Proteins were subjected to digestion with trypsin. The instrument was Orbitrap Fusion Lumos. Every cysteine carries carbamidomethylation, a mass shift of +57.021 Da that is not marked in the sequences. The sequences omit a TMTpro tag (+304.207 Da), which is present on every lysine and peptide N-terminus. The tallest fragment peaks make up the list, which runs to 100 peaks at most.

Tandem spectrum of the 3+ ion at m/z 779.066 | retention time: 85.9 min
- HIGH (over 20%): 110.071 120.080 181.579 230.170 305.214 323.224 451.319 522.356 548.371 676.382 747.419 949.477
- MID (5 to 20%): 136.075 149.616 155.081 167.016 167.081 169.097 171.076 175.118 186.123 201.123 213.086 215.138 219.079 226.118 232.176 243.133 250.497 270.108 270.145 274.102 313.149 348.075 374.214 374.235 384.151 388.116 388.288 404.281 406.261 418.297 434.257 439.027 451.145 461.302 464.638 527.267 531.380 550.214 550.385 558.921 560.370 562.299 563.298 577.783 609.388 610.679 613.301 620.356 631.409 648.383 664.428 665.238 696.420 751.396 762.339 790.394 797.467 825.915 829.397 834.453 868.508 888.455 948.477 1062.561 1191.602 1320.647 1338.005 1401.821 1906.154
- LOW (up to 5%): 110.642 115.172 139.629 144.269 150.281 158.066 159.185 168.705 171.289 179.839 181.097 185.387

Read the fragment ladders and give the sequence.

For precursor m/z 779.066 and charge 3+: neutral mass 2334.176 Da.

y fragments, read from the C-terminus, starting with one water and one proton (19.018):
y1 451.319: +432.301 = K(+304.21)
y2 522.356: +71.037 = A
y3 609.388: +87.032 = S
y4 696.420: +87.032 = S
y5 797.467: +101.047 = T
y6 868.508: +71.041 = A
Delta (MH+ - last y): 1466.68 = a gap of unknown composition

In the b series, reading runs from the N-terminus and begins at a proton (1.007):
b1 434.257: +433.250 = E with the terminal +304.21
b2 563.298: +129.041 = E
b3 676.382: +113.084 = L/I
b4 747.419: +71.037 = A
b5 834.453: +87.034 = S
b6 949.477: +115.024 = D
b7 1062.561: +113.084 = L/I
b8 1191.602: +129.041 = E
b9 1320.647: +129.045 = E

Joining the ladders at b 1320.647 and y 868.508: 147.04 = M(+15.99)

The assignment is EELASDLEEM[Oxidation]ATSSAK, and calculation gives its mass as 2334.176 Da. Telling L from I takes more than these masses.

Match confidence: 0.99
Fragment matches:
949.477 → b6
451.319 → y1
676.382 → b3
305.214 → whole tag
522.356 → y2
747.419 → b4
563.298 → b2
696.420 → y4
609.388 → y3
797.467 → y5
1062.561 → b7
834.453 → b5
1191.602 → b8
434.257 → b1
868.508 → y6
648.383 → a3
1320.647 → b9
406.261 → a1
274.102 → int ASD